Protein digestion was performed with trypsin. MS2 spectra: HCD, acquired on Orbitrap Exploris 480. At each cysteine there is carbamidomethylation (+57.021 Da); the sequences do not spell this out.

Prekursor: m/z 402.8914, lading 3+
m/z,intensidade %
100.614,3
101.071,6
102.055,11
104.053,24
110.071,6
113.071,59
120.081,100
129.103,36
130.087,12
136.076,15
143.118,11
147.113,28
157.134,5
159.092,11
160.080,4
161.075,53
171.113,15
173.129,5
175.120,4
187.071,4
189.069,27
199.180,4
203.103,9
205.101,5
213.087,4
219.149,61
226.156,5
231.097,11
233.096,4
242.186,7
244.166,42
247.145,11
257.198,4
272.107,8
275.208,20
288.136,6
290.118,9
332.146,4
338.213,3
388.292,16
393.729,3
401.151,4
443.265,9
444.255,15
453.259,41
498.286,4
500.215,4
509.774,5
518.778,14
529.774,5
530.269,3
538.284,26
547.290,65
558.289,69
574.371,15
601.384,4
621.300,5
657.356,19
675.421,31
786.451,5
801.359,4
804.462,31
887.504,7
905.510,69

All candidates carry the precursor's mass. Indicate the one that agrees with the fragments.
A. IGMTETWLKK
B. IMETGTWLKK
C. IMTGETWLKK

It's A: IGMTETWLKK.

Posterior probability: 0.99
Marked peaks: imm E 102.055 | imm M 104.053 | y1-H2O 129.103 | y1-NH3 130.087 | a2 143.118 | y1 147.113 | imm W 159.092 | internal GM-CO 161.075 | b2 171.113 | internal GM 189.069 | internal TE-CO 203.103 | internal MT-CO 205.101 | internal TE-H2O 213.087 | internal TE 231.097 | internal MT 233.096 | internal LK 242.186 | y2-H2O 257.198 | internal GMT-H2O 272.107 | y2 275.208 | internal TW 288.136 | internal GMT 290.118 | internal TET 332.146 | y5++ 338.213 | y3 388.292 | y6-H2O++ 393.729 | y7-H2O++ 444.255 | y7++ 453.259 | y8-H2O++ 509.774 | y8++ 518.778 | y9-H2O++ 538.284 | y9++ 547.290 | y4 574.371 | y5 675.421 | y6-H2O 786.451 | b7-H2O 801.359 | y6 804.462 | y7-H2O 887.504 | y7 905.510